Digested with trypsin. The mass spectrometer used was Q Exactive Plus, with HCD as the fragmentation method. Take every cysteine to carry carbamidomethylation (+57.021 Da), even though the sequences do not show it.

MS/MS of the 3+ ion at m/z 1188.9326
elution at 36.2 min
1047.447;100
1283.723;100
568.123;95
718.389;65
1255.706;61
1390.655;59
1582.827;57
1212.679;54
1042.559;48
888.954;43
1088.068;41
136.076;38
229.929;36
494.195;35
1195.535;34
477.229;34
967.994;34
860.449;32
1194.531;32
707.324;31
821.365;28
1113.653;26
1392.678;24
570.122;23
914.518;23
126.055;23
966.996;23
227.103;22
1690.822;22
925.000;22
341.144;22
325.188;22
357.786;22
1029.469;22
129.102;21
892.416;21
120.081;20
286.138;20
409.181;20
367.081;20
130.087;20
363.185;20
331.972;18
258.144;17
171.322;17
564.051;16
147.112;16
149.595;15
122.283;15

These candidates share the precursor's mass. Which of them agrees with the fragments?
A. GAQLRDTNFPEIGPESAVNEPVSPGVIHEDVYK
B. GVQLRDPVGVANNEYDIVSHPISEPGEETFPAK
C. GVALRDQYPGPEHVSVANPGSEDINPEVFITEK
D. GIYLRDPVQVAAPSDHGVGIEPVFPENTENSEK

GIYLRDPVQVAAPSDHGVGIEPVFPENTENSEK, listed as D. Ion types: b and y; matched: 1 for A, 1 for B, 2 for C and 18 for D.

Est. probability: 0.99
Fragment matches: 147.112 is y1; 363.185 is y3; 477.229 is y4; 707.324 is y6; 821.365 is y7; 1047.447 is y9; 1194.531 is y10; 1390.655 is y12; 718.389 is b6; 914.518 is b8; 1042.559 is b9; 1212.679 is b11; 1283.723 is b12; 1582.827 is b15; 860.449 is b16++; 888.954 is b17++; 966.996 is b19++; 1088.068 is b21++; 129.102 is y1-H2O; 130.087 is y1-NH3; 258.144 is y2-H2O; 227.103 is int EP; 325.188 is int PVQ; 341.144 is int PEN; 409.181 is int DHGV; 120.081 is imm(F); 136.076 is imm(Y); 1195.535 is y10 isotope